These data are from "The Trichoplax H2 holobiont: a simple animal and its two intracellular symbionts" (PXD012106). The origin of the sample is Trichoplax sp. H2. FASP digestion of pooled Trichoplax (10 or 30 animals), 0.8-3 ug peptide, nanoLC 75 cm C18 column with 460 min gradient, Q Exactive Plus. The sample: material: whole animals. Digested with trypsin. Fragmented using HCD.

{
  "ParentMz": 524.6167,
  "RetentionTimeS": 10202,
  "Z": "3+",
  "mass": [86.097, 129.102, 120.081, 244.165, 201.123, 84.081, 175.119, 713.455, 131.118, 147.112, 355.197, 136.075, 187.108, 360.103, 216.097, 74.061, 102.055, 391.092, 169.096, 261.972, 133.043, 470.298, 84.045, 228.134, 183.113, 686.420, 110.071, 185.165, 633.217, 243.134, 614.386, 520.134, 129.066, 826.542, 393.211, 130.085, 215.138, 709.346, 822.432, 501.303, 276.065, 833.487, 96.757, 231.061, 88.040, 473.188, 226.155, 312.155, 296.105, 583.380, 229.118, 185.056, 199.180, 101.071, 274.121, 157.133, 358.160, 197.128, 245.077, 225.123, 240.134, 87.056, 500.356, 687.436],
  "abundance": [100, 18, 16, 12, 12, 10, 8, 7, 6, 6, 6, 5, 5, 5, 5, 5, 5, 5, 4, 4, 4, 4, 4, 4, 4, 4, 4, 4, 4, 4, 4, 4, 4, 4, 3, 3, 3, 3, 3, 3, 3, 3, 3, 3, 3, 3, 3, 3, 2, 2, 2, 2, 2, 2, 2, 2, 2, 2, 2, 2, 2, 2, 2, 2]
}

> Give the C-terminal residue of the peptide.
Lysine (K)

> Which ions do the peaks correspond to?
y1 = 147.112; y1(2+) = 74.061; y2 = 244.165; y3(2+) = 187.108; y4 = 501.303; y5 = 614.386; y6 = 713.455; y7 = 826.542; b2 = 274.121; b5 = 633.217; y1-H2O = 129.102; y1-NH3 = 130.085; y2-H2O = 226.155; y3-H2O = 355.197; internal EL-CO = 215.138; internal EL-H2O = 225.123; internal DD = 231.061; internal EL = 243.134; internal DE = 245.077; internal C[+57.0215]D = 276.065; internal DEL = 358.160; internal DDE = 360.103; internal C[+57.0215]DD = 391.092; internal VIKE = 470.298; internal DDEL = 473.188; internal C[+57.0215]DDE = 520.134; imm E-H2O = 84.045; imm K-NH3 = 84.081; imm L/I = 86.097; imm D = 88.040; imm E = 102.055; imm C(cam) = 133.043

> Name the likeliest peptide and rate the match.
{"IC[+57.0215]DDELIVIKEPK": "very strong, 99%"}

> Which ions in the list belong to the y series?
y1, y2, y3, y4, y5, y6 and y7.